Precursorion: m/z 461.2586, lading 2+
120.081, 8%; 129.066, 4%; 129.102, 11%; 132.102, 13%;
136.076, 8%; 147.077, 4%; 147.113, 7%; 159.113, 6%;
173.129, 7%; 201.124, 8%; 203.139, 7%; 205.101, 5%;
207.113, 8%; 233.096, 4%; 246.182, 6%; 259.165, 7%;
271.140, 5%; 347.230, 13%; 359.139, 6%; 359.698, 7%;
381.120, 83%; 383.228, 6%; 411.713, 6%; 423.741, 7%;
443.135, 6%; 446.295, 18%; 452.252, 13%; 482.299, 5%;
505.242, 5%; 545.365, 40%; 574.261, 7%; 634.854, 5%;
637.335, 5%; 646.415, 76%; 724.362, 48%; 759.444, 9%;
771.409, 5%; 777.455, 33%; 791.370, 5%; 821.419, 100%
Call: GSMTVVTVK, 99%
Formula: C39H72N10O13S
Monoisotopic mass: 920.5001 Da
Precursor error: +2.8 ppm
Source protein: NIPA-like protein 3 (NIPAL3, Q6P499)
Residues: 213-221
Organism: Homo sapiens
Neutral mass: 920.503 Da
Peak assignments:
129.102 → y1-H2O
147.113 → y1
246.182 → y2
347.230 → y3
359.139 → b4-H2O
423.741 → y8-H2O^2
446.295 → y4
452.252 → precursor-H2O^2
545.365 → y5
646.415 → y6
759.444 → y7-H2O
777.455 → y7

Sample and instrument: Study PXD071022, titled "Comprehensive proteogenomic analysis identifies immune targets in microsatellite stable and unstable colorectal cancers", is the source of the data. Derived from Homo sapiens. Experimental condition: material: primary tumor tissue (colon); clinical group: gastrointestinal stromal tumor; extract: HLA class I peptides (W6/32 immunoprecipitation). The experiment did not involve protease digestion of the sample. Acquisition instrument: Orbitrap Ascend.